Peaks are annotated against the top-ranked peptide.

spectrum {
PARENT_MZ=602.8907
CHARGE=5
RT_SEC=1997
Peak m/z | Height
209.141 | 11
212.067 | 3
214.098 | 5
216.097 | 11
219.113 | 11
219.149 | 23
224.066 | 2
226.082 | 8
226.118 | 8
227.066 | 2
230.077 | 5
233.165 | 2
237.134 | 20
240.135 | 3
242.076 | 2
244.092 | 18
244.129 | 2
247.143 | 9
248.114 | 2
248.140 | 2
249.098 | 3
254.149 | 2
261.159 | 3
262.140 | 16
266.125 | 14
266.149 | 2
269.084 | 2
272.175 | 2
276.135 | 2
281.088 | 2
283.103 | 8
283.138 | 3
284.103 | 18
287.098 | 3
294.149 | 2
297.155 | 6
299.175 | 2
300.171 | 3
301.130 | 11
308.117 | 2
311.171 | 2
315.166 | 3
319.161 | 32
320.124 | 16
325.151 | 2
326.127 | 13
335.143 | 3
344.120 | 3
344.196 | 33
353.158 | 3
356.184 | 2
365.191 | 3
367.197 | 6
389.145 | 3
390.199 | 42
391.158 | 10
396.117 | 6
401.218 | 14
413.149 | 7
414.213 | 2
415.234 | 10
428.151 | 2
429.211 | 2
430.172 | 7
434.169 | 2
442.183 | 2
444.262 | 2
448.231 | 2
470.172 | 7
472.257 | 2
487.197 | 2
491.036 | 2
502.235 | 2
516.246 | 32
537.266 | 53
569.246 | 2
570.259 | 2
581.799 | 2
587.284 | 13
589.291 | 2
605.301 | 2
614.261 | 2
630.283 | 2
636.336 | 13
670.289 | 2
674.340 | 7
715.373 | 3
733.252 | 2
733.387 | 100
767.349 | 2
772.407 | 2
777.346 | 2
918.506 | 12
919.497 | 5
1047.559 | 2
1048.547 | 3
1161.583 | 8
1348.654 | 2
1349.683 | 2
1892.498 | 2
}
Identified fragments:
262.14: y2
319.16: y3
390.20: y4
537.27: y5
636.34: y6
733.39: y7
367.20: y7++
918.51: y9
1161.58: y11
674.34: y12++
344.20: b3
401.22: b4
516.25: b5
630.28: b6
244.13: y2-H2O
715.37: y7-H2O
670.29: b7-NH3
209.14: int(HV-CO)
216.10: int(QS)
219.11: int(FA)
219.15: int(VF-CO)
226.08: int(NE-H2O)
230.08: int(DN)
237.13: int(HV)
244.09: int(NE)
247.14: int(VF)
266.13: int(HQ)
272.18: int(IW-CO)
276.14: int(FAG)
287.10: int(GDN)
297.16: int(EGK-H2O)
300.17: int(IW)
301.13: int(WN)
315.17: int(EGK)
320.12: int(FGD)
326.13: int(GMH)
335.14: int(HQS-H2O)
344.12: int(GDNG)
353.16: int(HQS)
365.19: int(VHQ)
414.21: int(IWN)
415.23: int(PVFA)
429.21: int(NEGK)
430.17: int(WNE)
434.17: int(FGDN)
472.26: int(PVFAG)
487.20: int(WNEG)
587.28: int(PVFAGD)
Putative peptide: PVFGDNGSGMHVHQSIWNEGKPVFAGDK (99%)
Formula: C134H196N38O40S | Share of listed intensity explained: 78% | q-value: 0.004 | Precursor neutral mass: 3009.417 Da | Order taken from the database: P1-F3, G7-I16, N18-E19, G20-K21, D27-K28

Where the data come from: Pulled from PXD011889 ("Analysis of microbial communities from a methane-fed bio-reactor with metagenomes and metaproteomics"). Urea lysis with sonication, reduction/alkylation, two-step trypsin digestion, high-pH reverse-phase fractionation pooled into four fractions; nanoLC (EASY-nLC 1000) C18 gradient, NSI, Q Exactive Plus data-dependent MS/MS (top 20). Conditions of this sample: organism: bioreactor microbial community (Methylocystis, Pseudoxanthomonas, Meiothermus); treatment: methane with selenate as electron acceptor. Digestion of the proteins employed trypsin. The mass spectrometer used was Q Exactive Plus, with HCD as the fragmentation method.